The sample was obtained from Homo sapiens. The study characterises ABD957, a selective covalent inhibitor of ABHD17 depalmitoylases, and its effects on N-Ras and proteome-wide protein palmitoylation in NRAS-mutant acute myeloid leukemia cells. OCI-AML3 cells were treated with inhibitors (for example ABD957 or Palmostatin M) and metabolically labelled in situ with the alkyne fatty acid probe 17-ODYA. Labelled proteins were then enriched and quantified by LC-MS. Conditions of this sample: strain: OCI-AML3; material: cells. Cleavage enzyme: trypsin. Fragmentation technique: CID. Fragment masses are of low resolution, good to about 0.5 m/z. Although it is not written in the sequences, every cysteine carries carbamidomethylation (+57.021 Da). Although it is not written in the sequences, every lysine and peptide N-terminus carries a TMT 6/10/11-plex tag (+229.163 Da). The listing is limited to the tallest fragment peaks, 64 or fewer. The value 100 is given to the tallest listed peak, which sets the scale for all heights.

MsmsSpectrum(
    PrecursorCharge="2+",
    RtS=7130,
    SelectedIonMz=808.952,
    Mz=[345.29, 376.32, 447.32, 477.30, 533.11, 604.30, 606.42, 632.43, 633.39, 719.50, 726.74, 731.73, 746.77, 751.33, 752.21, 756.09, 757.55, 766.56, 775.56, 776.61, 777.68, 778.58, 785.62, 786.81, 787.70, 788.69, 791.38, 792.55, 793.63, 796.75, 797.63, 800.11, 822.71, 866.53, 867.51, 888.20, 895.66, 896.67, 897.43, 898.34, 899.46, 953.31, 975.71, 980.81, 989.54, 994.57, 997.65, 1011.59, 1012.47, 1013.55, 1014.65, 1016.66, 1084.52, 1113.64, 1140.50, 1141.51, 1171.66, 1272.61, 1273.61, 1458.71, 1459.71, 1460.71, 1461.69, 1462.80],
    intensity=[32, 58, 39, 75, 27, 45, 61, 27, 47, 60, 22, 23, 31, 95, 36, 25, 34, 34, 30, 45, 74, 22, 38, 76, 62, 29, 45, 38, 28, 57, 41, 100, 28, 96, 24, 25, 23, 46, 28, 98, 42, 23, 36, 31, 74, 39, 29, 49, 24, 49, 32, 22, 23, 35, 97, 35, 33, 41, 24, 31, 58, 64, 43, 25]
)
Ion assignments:
y1 +K 376.32
y2 +T 477.30
y3 +E 606.42
y4 +L 719.50
y5 +F 866.53
y6 +F 1013.55
y7 +A 1084.52
y8 +S 1171.66
y9 +T 1272.61
b1 +D 345.29
b3 +TS 533.11
b4 +A 604.30
b5 +F 751.33
b6 +F 898.34
b7 +L 1011.59
b8 +E 1140.50
prec-H2O^2 800.11
b5 13C 752.21
y5 13C 867.51
b6 13C 899.46
b7 13C 1012.47
y6 13C 1014.65
b8 13C 1141.51
y9 13C 1273.61
ID: DTSAFFLETK
Confidence: 99%
Modifications: only the fixed ones; Elemental formula: C69[13C]8H119N13[15N]2O22; Calculated monoisotopic mass: 1615.8863 Da; Explained intensity: 45%; Bond coverage: 9 of 9; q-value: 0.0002; Source protein: Docking protein 2 (DOK2, O60496); Precursor neutral mass: 1615.889 Da